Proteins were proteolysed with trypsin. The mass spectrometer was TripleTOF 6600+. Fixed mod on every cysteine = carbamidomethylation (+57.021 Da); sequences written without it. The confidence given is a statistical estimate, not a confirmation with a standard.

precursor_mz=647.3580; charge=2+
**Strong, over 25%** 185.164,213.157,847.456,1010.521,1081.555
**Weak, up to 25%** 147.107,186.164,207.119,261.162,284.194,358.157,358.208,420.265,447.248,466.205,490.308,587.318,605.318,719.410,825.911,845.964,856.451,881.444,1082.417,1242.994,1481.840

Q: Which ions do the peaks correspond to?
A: y4+ 490.308, y5+ +D 605.318, y7+ +EI 847.456, y8+ +Y 1010.521, y9+ +A 1081.555, b2+ +IV 213.157, b3+ +A 284.194, y5-H2O+ 587.318, a2+ 185.164, internal-EID 358.157

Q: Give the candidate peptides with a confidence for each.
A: IVAYEIDPFVK - 99%

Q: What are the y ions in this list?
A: y4, y5, y7, y8 and y9.

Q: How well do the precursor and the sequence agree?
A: Computed m/z 647.3581, giving -0.1 ppm error.

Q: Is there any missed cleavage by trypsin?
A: There are none.

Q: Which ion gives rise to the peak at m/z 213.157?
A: The signal at m/z 213.157 is annotated b2+: the first 2 residues (IV), charge 1+.